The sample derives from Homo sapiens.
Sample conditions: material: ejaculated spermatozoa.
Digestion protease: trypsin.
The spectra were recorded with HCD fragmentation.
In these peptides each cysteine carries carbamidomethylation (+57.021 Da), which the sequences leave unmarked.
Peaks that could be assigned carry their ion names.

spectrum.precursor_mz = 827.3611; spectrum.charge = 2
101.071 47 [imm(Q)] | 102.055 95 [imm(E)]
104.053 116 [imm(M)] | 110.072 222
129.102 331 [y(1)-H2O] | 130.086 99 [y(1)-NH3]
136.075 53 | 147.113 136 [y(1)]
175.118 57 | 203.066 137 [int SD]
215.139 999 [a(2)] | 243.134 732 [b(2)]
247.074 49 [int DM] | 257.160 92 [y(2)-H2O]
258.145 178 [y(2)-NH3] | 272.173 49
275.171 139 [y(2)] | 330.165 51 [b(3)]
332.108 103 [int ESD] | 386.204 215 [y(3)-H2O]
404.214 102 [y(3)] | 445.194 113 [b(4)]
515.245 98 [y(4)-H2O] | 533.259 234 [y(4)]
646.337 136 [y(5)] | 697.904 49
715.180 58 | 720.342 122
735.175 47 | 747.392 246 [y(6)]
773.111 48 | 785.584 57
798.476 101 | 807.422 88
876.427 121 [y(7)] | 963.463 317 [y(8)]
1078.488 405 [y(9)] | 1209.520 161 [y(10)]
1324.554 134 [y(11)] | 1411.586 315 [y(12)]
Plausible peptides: {"LESDMDSETLEEQK": 0.99}
Chemical formula: C66H108N16O31S | Theoretical neutral mass: 1652.7087 Da | Error: -0.6 ppm | Explained intensity: 86% | Cleavages seen: 12 of 13 | Organism: Homo sapiens | Measured neutral mass: 1652.708 Da | Order not fixed by the main ion series: L1-E2